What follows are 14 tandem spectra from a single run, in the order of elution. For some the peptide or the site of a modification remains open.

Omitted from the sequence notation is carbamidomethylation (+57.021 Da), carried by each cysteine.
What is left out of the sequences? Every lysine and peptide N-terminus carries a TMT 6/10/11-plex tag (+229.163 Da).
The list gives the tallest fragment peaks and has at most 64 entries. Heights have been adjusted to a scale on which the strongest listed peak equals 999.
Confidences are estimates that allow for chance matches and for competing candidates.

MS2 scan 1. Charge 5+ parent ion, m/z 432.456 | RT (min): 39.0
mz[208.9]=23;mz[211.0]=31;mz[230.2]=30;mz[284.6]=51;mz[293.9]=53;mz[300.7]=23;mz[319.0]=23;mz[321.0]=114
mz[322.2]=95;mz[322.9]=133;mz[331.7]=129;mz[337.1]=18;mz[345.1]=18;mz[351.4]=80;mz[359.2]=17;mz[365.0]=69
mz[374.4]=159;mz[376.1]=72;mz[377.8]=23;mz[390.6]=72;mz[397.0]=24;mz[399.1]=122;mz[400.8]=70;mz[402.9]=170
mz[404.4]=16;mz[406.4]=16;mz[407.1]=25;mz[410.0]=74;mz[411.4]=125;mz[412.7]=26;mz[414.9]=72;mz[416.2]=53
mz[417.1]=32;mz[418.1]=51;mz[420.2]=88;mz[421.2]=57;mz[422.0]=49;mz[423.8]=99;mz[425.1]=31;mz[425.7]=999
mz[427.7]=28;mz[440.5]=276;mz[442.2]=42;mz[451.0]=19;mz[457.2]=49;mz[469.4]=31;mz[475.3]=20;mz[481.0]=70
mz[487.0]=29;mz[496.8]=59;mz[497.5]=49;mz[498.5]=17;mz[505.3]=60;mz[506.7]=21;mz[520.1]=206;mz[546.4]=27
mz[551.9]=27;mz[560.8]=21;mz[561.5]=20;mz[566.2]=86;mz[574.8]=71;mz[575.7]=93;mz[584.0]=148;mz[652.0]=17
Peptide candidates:
1) ERHQVIQTVHPVEK (confidence 0.99)
Fragment assignments: 440.5 (b5²⁺), 520.1 (y7²⁺), 374.4 (b7³⁺), 584.0 (y8²⁺), 351.4 (y4²⁺), 505.3 (y2)

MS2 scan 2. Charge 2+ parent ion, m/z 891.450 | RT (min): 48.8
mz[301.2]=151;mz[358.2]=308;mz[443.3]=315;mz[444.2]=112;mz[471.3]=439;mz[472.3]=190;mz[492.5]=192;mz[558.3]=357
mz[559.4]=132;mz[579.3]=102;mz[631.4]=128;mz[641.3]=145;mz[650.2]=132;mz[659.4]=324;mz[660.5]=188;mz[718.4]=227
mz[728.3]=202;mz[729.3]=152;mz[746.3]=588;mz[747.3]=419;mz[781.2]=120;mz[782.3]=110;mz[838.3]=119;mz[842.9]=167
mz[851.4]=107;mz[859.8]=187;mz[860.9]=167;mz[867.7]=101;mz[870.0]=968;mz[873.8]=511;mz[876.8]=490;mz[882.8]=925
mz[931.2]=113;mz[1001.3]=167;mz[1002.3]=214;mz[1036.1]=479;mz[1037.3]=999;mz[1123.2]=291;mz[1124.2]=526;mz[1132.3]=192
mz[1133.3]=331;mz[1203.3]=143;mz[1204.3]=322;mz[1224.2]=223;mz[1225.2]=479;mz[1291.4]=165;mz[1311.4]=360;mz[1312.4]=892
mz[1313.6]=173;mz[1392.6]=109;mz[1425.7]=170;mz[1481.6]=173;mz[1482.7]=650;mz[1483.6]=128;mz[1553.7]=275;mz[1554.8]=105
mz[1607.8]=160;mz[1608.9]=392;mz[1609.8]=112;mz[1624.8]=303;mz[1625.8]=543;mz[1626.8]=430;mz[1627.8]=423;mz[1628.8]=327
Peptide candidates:
1) AGLSTSPSAMASTSER (confidence 0.99)
Fragment assignments: 882.8 (precursor-H2O²⁺), 746.3 (b6), 471.3 (b3), 1311.4 (y13), 558.3 (b4), 659.4 (b5), 443.3 (a3), 358.2 (b2), 718.4 (a6), 728.3 (b6-H2O), 472.3 (b3+i), 1481.6 (y15), 1607.8 (b15), 301.2 (b1), 641.3 (b5-H2O), 559.4 (b4+i), 650.2 (y6), 631.4 (a5), 781.2 (y7), 579.3 (y5)

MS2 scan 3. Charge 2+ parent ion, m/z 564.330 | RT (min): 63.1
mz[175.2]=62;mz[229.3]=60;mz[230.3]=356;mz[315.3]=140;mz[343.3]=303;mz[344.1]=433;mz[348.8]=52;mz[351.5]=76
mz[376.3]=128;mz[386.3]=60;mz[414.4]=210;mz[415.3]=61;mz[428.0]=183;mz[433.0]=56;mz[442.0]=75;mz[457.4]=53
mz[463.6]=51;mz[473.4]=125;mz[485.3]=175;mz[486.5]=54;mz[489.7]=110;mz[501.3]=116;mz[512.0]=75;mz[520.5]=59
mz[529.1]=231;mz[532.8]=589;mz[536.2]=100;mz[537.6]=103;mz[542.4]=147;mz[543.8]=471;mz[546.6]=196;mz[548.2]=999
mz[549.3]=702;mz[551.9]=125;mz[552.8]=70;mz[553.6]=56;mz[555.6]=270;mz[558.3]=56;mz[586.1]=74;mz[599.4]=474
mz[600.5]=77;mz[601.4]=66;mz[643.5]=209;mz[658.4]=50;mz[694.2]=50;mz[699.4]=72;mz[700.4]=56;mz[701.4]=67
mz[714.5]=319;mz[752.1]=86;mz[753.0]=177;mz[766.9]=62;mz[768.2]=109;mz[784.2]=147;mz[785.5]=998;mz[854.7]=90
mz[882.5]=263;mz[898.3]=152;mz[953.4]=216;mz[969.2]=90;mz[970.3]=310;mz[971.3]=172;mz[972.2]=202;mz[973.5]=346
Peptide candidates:
1) LAAGGPWAR (confidence 0.99)
Fragment assignments: 785.5 (y8), 599.4 (b5), 714.5 (y7), 343.3 (b1), 555.6 (precursor-H2O²⁺), 882.5 (b7), 414.4 (b2), 643.5 (y6), 485.3 (b3), 542.4 (b4), 315.3 (a1), 600.5 (b5+i), 175.2 (y1), 386.3 (a2), 229.3 (y2-NH3), 486.5 (b3+i), 457.4 (a3)

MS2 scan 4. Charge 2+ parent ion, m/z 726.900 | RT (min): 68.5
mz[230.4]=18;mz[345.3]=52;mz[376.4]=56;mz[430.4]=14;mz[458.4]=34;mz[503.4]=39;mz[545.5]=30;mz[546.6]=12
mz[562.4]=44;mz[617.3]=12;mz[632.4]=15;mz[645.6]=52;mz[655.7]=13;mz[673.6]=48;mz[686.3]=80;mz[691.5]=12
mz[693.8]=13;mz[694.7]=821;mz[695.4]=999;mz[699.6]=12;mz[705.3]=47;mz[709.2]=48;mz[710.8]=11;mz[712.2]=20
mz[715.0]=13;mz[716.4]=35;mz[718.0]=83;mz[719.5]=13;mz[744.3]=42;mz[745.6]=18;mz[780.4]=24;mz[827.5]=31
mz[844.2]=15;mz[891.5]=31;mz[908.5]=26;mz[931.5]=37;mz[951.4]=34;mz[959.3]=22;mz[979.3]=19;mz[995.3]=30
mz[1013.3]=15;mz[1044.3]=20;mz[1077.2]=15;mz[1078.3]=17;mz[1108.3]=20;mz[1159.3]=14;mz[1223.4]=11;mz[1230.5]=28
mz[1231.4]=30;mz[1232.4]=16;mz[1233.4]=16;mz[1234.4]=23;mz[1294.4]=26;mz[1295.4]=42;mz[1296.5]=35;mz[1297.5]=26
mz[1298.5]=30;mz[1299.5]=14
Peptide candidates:
1) DLSQAM(ox)WK (confidence 0.90)
Fragment assignments: 718.0 (precursor-H2O²⁺), 376.4 (y1), 345.3 (b1), 673.6 (b4), 562.4 (y2), 744.3 (b5), 458.4 (b2), 908.5 (y5), 780.4 (y4)

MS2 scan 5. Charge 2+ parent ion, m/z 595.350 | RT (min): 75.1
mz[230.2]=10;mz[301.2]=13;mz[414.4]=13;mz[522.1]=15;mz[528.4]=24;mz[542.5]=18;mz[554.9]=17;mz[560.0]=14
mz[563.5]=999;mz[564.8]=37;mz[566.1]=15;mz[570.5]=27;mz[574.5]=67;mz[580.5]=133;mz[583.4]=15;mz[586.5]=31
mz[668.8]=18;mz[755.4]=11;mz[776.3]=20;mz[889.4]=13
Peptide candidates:
1) ALGVNAM(ox)LR (confidence 0.90)
Fragment assignments: 586.5 (precursor-H2O²⁺), 570.5 (b4), 776.3 (y7)

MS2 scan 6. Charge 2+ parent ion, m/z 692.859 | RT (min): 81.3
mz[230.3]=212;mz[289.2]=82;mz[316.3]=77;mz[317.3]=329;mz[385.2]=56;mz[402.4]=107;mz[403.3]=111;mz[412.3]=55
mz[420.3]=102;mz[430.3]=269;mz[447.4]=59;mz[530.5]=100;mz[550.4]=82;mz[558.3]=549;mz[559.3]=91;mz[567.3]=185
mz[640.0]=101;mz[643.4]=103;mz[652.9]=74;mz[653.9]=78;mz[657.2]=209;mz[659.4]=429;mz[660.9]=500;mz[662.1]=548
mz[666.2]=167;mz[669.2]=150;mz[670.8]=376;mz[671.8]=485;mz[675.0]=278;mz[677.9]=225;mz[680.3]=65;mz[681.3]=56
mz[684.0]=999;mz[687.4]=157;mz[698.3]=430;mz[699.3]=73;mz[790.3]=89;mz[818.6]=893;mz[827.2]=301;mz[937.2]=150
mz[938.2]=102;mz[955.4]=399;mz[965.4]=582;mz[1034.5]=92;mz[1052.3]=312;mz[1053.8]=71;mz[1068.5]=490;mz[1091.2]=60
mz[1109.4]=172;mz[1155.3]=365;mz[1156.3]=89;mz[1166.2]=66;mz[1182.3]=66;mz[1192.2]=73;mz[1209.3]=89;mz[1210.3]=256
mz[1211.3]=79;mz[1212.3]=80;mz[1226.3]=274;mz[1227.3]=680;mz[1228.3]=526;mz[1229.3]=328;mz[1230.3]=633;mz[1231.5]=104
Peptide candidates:
1) SLQEMFSGTR (confidence 0.99)
Fragment assignments: 684.0 (precursor-H2O²⁺), 818.6 (b5), 965.4 (b6), 558.3 (b3), 1068.5 (y9), 698.3 (y6), 659.4 (a4), 955.4 (y8), 317.3 (b1), 1052.3 (b7), 827.2 (y7), 430.3 (b2), 1210.3 (b9), 567.3 (y5), 1109.4 (b8), 687.4 (b4), 669.2 (b4-H2O), 403.3 (y4-NH3), 402.4 (a2), 420.3 (y4), 530.5 (a3), 1034.5 (b7-H2O), 559.3 (b3+i), 289.2 (a1), 1211.3 (b9+i), 316.3 (y3-NH3), 699.3 (y6+i), 680.3 (y6-H2O), 412.3 (b2-H2O)

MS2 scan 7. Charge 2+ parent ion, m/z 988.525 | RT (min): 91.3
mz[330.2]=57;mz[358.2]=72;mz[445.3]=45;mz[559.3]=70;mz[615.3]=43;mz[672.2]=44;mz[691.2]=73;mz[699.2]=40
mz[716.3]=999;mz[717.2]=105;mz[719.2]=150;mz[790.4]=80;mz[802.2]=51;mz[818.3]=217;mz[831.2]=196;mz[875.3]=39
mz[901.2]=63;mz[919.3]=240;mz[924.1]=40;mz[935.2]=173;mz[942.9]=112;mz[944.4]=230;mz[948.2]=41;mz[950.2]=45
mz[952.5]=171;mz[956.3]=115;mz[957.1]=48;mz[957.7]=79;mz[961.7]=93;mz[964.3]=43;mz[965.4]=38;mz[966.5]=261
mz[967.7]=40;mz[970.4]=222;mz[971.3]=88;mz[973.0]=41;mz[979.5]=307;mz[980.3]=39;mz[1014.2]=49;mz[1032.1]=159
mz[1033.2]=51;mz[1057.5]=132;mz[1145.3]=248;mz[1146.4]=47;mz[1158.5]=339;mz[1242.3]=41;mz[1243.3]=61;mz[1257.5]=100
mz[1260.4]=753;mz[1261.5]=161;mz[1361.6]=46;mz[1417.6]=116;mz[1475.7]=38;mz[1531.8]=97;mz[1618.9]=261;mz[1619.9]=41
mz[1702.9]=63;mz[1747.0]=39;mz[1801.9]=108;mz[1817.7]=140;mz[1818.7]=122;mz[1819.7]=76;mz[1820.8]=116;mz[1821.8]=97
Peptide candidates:
1) QSNCVTLLDTNQVVR (confidence 0.99)
Fragment assignments: 716.3 (y6), 1260.4 (b9), 1158.5 (y10), 979.5 (precursor-H2O²⁺), 919.3 (b6), 944.4 (y8), 818.3 (b5), 831.2 (y7), 1261.5 (b9+i), 719.2 (b4), 1057.5 (y9), 1417.6 (y12), 1801.9 (b14), 717.2 (y6+i), 1257.5 (y11), 1531.8 (y13), 790.4 (a5), 691.2 (a4), 358.2 (b1), 559.3 (b3), 1702.9 (b13), 901.2 (b6-H2O), 330.2 (a1), 1361.6 (b10), 445.3 (b2), 615.3 (y5), 699.2 (y6-NH3), 1475.7 (b11)

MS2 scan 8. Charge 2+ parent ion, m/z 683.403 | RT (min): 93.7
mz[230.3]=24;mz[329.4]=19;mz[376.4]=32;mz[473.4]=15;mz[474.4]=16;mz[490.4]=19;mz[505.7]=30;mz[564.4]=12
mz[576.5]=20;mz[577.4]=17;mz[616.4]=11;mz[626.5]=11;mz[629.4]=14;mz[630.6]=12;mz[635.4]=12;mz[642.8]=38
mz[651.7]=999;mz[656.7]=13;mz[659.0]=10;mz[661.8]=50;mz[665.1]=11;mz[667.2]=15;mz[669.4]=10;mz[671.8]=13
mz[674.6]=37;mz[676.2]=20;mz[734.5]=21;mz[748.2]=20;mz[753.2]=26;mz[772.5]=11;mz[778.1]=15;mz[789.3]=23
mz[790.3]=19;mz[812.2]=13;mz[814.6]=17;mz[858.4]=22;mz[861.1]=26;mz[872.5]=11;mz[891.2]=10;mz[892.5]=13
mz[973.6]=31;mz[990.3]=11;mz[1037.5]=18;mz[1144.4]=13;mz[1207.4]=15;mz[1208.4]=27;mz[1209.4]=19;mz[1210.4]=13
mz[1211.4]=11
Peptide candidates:
1) VTM(ox)LWNK (confidence 0.90)
Fragment assignments: 674.6 (precursor-H2O²⁺), 376.4 (y1), 973.6 (b6-NH3), 858.4 (b5-H2O)

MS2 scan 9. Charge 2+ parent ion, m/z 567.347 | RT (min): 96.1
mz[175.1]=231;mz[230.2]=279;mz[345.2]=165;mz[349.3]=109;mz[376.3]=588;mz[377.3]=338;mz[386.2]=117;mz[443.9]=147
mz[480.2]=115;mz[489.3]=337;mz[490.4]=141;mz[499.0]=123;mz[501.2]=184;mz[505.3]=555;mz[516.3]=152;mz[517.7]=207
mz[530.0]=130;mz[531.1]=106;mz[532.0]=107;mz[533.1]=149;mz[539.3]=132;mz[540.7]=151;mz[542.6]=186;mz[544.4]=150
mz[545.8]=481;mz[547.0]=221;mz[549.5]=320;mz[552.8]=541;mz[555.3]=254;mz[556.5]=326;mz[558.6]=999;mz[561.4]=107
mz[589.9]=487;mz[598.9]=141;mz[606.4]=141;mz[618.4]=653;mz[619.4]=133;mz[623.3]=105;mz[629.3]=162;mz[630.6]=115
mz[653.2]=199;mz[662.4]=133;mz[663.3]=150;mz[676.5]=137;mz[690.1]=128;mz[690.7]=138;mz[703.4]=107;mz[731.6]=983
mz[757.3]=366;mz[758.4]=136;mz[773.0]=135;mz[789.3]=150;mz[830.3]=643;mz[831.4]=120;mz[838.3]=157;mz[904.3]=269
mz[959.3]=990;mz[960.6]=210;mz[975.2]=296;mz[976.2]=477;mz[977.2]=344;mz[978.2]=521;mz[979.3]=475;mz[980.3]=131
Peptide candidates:
1) FQLIVER (confidence 0.99)
Fragment assignments: 558.6 (precursor-H2O²⁺), 731.6 (b4), 618.4 (b3), 830.3 (b5), 505.3 (b2), 757.3 (y6), 175.1 (y1), 629.3 (y5), 516.3 (y4), 758.4 (y6+i), 619.4 (b3+i), 831.4 (b5+i), 386.2 (y3-NH3), 349.3 (a1)

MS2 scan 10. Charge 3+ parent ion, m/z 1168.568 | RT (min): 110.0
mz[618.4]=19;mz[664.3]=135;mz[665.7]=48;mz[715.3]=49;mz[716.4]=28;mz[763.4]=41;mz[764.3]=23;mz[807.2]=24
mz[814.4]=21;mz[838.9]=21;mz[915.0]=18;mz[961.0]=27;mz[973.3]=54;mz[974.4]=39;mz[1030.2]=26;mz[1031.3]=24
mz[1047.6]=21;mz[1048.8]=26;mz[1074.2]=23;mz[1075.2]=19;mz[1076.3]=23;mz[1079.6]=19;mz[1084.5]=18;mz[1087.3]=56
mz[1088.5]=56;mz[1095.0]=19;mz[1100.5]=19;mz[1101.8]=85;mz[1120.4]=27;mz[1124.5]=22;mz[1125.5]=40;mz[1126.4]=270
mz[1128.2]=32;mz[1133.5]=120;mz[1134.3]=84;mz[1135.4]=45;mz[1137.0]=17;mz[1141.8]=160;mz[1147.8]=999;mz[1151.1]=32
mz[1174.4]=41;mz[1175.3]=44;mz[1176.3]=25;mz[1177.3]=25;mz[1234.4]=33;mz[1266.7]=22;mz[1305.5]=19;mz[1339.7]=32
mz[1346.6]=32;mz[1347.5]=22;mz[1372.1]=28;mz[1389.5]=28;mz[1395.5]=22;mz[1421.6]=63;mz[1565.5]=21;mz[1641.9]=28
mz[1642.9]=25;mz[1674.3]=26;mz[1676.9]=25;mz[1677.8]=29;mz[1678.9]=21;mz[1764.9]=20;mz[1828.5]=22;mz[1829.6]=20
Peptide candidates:
1) RITDVM(ox)ICAGASGVSSCM(ox)GDSGGPLVCQK (confidence 0.90)
Fragment assignments: 1126.4 (y21-H2O²⁺), 664.3 (y3), 1087.3 (y8), 973.3 (y6), 715.3 (b4), 763.4 (y4), 974.4 (y6+i), 1234.4 (b8), 1346.6 (y11), 716.4 (b4+i), 764.3 (y4+i), 1347.5 (y11+i), 814.4 (b5), 838.9 (b14²⁺), 1305.5 (b9)

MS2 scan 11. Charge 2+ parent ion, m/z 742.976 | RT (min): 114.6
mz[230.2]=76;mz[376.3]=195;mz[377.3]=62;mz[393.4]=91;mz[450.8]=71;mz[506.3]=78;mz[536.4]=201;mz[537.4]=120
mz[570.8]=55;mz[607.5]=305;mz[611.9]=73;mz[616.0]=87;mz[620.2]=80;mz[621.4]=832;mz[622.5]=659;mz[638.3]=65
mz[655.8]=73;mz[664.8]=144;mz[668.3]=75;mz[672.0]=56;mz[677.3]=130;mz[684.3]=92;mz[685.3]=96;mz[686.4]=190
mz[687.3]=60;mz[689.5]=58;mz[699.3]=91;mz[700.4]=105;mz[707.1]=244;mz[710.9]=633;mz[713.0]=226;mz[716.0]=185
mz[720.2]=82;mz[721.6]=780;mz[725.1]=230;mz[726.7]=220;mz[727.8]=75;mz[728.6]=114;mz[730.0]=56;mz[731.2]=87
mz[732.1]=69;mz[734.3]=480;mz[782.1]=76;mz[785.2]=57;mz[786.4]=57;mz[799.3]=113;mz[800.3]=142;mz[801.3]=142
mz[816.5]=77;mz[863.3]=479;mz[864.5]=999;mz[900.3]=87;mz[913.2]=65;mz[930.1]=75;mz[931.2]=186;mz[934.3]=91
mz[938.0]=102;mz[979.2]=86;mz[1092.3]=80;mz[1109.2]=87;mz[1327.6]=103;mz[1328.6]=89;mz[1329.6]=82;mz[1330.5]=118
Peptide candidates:
1) KPDNVPK (confidence 0.85)
Fragment assignments: 734.3 (precursor-H2O²⁺), 376.3 (y1), 686.4 (y4), 801.3 (y5), 799.3 (b3), 684.3 (b2), 668.3 (y4-H2O), 913.2 (b4), 377.3 (y1+i), 687.3 (y4+i)

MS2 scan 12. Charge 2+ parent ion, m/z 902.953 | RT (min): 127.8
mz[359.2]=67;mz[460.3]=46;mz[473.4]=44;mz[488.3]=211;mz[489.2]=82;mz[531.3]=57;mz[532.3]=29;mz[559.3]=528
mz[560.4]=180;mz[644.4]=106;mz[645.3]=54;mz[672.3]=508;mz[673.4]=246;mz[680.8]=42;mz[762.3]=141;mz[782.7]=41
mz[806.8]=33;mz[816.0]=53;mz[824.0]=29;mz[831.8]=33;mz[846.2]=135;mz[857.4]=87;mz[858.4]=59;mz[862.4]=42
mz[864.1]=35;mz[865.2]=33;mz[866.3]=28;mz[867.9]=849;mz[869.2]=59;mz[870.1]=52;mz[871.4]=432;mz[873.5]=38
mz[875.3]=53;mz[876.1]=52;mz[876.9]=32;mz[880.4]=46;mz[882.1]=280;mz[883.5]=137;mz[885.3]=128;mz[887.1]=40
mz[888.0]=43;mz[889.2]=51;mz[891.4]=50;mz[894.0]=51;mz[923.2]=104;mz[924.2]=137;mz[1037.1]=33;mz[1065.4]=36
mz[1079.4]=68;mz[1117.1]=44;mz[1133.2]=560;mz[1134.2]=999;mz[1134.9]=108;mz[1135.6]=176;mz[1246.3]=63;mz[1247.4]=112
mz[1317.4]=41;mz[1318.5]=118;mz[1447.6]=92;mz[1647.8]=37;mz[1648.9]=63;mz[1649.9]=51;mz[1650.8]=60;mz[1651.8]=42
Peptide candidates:
1) EEAIPLPCMCVTR (confidence 0.90)
Fragment assignments: 1133.2 (y9), 559.3 (b3), 672.3 (b4), 673.4 (b4+i), 488.3 (b2), 560.4 (b3+i), 644.4 (a4), 923.2 (y7), 489.2 (b2+i), 359.2 (b1), 531.3 (a3), 894.0 (precursor-H2O²⁺), 460.3 (a2), 1317.4 (y11)

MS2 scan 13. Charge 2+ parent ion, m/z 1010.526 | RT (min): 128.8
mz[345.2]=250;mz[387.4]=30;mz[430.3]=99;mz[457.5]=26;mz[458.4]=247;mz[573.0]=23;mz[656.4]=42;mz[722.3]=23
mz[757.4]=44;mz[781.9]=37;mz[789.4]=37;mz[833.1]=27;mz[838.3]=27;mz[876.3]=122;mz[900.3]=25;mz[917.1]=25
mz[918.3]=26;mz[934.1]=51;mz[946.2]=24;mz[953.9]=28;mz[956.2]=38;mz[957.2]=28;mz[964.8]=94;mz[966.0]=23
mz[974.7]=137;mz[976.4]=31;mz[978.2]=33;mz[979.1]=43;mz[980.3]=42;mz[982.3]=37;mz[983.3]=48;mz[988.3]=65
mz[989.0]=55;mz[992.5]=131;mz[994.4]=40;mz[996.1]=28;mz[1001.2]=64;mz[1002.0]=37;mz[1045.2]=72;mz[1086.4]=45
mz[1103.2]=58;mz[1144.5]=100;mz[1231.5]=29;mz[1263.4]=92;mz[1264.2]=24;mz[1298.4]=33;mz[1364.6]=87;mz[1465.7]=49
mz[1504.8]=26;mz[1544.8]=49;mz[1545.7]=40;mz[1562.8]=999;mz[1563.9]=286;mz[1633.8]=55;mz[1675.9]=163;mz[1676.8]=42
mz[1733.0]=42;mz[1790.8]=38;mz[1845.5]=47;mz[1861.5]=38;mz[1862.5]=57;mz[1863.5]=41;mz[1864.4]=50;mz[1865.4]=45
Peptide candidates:
1) DIPTTCQVSCLEVLR (confidence 0.99)
Fragment assignments: 1562.8 (y13), 1563.9 (y13+i), 345.2 (b1), 458.4 (b2), 1675.9 (y14), 876.3 (y7), 1144.5 (b8), 430.3 (a2), 1263.4 (y10), 1364.6 (y11), 1633.8 (b12), 1465.7 (y12), 1544.8 (y13-H2O), 757.4 (b5), 1676.8 (y14+i), 656.4 (b4), 789.4 (y6), 781.9 (y13²⁺), 387.4 (y3), 1231.5 (b9), 1504.8 (b11), 1264.2 (y10+i)

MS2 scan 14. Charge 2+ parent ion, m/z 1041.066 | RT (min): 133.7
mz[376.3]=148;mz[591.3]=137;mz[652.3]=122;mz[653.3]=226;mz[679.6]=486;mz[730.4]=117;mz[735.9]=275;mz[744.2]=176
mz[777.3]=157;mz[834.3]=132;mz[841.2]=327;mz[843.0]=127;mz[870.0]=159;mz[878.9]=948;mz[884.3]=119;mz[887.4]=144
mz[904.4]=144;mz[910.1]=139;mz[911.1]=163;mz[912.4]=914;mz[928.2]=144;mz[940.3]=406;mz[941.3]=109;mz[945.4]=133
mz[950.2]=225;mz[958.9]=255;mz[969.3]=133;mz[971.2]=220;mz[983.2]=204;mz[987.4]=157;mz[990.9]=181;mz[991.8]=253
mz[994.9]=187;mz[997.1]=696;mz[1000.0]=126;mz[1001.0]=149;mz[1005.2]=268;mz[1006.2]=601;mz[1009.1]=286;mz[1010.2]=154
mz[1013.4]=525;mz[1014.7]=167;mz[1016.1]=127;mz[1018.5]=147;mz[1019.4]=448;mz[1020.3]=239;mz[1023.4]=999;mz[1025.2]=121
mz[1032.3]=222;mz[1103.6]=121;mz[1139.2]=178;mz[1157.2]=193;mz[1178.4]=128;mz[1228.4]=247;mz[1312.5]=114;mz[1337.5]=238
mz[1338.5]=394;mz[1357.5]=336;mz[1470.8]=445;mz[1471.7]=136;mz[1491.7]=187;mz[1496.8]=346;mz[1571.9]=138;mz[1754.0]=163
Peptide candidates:
1) VGTVGTPVGTITLSCAYR (confidence 0.65)
Fragment assignments: 940.3 (b8), 841.2 (b7), 1337.5 (y12), 983.2 (y8), 744.2 (b6), 870.0 (y7), 1312.5 (b12), 941.3 (b8+i)

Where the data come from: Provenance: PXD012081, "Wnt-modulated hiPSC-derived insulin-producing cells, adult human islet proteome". Organism: Homo sapiens. Experimental condition: run type: fraction series; material: hiPSC-derived pancreatic endocrine cells and adult pancreatic islets (mixed in TMT pool); extract: basic pH reversed-phase peptide fraction. Proteolysis: trypsin. Acquisition: CID on Orbitrap Fusion. The fragment scans are low resolution (about ±0.5 m/z).